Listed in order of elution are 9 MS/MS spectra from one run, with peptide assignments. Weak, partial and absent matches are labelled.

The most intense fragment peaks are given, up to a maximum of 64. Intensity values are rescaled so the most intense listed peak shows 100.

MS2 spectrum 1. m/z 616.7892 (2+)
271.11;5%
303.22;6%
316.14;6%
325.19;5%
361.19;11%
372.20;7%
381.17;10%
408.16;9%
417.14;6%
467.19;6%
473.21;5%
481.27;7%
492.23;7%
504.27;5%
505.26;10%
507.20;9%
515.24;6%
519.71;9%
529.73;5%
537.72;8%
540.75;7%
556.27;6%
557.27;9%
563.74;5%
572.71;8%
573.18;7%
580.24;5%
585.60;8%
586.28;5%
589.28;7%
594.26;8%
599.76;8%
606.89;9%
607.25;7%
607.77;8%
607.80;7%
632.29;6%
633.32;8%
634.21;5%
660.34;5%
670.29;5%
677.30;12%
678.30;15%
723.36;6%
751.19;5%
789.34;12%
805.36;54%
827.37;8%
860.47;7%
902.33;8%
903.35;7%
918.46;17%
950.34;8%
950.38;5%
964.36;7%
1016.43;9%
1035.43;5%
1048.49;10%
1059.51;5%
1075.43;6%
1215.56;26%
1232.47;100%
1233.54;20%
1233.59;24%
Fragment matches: y5 = 677.30 | y6 = 805.36 | y7 = 918.46 | b5 = 556.27 | y8-H2O^2 = 515.24
Proposed sequence: GQELQNQMER, 90%

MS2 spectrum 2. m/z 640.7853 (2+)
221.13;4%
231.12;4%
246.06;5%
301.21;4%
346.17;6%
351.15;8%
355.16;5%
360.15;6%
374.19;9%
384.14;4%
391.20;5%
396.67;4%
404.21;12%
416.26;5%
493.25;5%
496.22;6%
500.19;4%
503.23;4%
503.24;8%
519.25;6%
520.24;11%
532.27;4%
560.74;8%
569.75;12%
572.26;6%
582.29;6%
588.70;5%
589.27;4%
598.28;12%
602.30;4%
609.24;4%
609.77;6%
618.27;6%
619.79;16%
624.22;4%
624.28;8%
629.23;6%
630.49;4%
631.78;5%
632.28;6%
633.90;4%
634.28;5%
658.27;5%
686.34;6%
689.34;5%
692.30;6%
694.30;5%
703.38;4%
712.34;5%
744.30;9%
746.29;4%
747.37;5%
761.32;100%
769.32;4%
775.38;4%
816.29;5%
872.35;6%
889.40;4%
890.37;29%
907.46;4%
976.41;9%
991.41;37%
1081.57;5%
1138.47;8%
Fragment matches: b6 = 503.24 | b7 = 632.28 | b8 = 761.32 | b9 = 890.37 | b10 = 991.41 | b9-H2O = 872.35 | p-H2O^2 = 631.78
Proposed sequence: GSISSAEEETDR, 60%

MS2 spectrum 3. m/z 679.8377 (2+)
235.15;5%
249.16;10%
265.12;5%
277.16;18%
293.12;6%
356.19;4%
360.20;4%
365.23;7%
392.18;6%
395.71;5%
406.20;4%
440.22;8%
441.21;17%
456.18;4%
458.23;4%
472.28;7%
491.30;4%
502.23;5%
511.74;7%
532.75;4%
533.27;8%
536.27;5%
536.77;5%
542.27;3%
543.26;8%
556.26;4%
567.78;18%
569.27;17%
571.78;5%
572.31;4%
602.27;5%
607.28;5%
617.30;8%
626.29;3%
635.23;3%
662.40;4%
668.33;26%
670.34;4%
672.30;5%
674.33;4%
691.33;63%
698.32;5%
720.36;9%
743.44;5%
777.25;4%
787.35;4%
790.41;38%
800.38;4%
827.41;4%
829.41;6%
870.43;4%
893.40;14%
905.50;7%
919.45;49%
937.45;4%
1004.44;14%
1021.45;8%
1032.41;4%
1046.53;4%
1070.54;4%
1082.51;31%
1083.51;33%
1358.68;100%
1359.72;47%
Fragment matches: y5 = 533.27 | y7 = 691.33 | y8 = 790.41 | y8^2 = 395.71 | y9 = 919.45 | y10 = 1082.51 | b2 = 277.16 | b3 = 440.22 | b4 = 569.27 | b5 = 668.33 | y6-NH3 = 617.30 | y10-H2O^2 = 532.75 | a2 = 249.16 | internal YEV = 392.18 | y10 M+1 = 1083.51
Proposed sequence: YIYEVGTDGSVR, 90%

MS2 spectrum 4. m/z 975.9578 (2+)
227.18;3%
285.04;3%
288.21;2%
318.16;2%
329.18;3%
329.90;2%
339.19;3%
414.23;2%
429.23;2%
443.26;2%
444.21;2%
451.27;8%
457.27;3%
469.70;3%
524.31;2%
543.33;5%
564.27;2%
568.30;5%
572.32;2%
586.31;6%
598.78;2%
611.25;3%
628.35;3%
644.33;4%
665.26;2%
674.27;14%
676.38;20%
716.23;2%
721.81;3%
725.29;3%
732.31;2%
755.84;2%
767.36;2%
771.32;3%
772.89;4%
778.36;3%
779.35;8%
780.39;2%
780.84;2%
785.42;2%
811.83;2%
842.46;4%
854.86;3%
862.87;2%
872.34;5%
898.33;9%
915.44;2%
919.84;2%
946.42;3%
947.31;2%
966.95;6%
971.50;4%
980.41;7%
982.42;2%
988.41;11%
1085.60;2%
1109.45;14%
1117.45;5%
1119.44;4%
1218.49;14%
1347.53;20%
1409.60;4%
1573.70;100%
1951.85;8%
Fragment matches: y9 = 980.41 | y10 = 1109.45 | y13 = 1409.60 | y16^2 = 862.87 | b8 = 842.46 | b9 = 971.50 | b5-H2O = 524.31 | p-H2O^2 = 966.95
Proposed sequence: LISEVSNVESSC(+57.02)ALDGDR, 90%

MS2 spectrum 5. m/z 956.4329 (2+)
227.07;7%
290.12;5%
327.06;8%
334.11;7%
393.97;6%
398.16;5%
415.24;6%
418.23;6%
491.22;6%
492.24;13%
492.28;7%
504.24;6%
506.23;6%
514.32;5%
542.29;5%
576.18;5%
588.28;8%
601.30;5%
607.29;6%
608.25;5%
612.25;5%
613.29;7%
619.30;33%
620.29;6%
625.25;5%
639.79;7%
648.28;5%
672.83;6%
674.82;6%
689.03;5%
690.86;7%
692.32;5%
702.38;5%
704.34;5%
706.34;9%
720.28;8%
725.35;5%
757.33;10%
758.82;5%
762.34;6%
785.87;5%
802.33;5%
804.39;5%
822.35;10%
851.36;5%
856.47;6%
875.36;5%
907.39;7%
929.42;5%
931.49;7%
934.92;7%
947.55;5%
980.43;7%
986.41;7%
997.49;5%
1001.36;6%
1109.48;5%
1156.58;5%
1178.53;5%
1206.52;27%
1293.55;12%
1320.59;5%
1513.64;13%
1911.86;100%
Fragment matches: y4 = 492.28 | y8 = 980.43 | y9 = 1109.48 | y10 = 1206.52 | y11 = 1293.55 | y13 = 1513.64 | y13^2 = 757.33 | b6 = 619.30 | b7 = 706.34 | y12-NH3^2 = 720.28 | b6-H2O = 601.30 | p = 1911.86
Proposed sequence: VLGEGYSPEDEEDMTIK, 90%

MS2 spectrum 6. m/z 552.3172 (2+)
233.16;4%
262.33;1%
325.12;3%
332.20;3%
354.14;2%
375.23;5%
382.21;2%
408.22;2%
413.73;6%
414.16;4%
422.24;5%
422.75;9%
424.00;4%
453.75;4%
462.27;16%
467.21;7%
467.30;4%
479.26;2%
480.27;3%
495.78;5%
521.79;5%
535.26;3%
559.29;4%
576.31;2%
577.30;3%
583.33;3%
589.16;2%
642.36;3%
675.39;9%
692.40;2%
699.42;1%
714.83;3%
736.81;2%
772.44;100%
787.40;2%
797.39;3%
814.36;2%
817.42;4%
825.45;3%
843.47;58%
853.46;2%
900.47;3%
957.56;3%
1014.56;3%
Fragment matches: y4 = 462.27 | y5 = 576.31 | y6 = 675.39 | y7 = 772.44 | y8 = 843.47 | y8^2 = 422.24 | b6 = 642.36 | y5-NH3 = 559.29 | y8-NH3^2 = 413.73 | a2 = 233.16
Proposed sequence: FLAPVNPFAK, 99%

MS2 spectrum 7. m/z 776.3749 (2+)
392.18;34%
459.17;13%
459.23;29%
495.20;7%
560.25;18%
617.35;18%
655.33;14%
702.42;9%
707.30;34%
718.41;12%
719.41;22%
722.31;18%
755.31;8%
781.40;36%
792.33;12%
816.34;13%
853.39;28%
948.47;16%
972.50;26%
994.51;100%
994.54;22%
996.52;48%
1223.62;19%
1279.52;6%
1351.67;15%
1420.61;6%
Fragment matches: y5 = 617.35 | y6 = 718.41 | y8 = 994.51 | y11 = 1351.67 | b4 = 459.17 | b7-H2O = 816.34
Proposed sequence: EAEEVFETLLDEK, 90%

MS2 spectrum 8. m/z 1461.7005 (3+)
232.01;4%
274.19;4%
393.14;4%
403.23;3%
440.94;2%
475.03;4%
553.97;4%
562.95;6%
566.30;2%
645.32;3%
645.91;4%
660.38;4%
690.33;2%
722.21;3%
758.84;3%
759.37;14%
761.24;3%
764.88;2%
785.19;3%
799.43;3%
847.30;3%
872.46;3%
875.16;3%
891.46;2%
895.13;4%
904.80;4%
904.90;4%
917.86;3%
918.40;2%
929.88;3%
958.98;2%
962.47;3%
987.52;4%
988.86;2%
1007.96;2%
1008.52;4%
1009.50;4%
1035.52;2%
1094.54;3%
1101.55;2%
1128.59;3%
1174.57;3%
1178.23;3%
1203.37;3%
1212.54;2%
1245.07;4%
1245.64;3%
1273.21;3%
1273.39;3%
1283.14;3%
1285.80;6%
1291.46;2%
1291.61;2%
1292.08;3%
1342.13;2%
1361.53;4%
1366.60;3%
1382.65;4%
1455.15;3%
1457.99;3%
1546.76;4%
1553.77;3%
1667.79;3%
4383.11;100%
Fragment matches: y2 = 274.19 | y5 = 645.32 | y6 = 759.37 | y7 = 872.46 | y8 = 1035.52 | y21^2 = 1291.61 | b17^2 = 958.98 | b18^2 = 1008.52 | p = 4383.11
Proposed sequence: DTLMISRTPEVTC(+57.02)VVVDVSQDDPEVQFTWYINNEQVR, 60%

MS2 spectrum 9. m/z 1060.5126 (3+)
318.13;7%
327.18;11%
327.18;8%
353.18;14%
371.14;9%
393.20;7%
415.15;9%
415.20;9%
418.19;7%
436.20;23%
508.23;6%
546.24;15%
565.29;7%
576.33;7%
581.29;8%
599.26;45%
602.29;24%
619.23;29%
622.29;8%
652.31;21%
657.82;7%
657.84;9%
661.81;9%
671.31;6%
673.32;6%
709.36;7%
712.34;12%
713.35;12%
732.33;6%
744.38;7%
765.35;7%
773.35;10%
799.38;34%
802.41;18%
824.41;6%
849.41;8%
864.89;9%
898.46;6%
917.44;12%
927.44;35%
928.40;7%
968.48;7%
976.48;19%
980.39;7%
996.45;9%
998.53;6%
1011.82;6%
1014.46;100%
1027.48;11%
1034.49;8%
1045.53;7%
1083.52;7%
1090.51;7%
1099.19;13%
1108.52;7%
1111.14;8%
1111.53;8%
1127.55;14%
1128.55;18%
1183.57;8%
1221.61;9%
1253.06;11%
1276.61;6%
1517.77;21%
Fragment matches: y3 = 436.20 | y4 = 599.26 | y5 = 712.34 | y6 = 799.38 | y7 = 927.44 | y8 = 1014.46 | y9 = 1127.55 | b7 = 602.29 | b9 = 802.41 | b11 = 976.48 | y3-H2O = 418.19 | y8-H2O = 996.45 | y14-NH3^2 = 864.89 | b8-H2O = 671.31 | b16-H2O = 1517.77 | y9 M+1 = 1128.55
Proposed sequence: GAGPATFSISSMLTITESDWLSQSLYTC(+57.02)R, 90%

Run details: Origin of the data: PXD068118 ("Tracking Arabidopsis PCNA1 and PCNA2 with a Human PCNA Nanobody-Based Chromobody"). Sample: Arabidopsis thaliana. Recorded for this sample: material: flower buds; genotype: pPCNA1-PCNA1-TagRFP expressing; treatment: pull-down with RFP-Trap; extract: formaldehyde cross-linked RFP-Trap immunoprecipitate. The peptides come from proteins digested with trypsin. Instrument used: timsTOF Pro 2.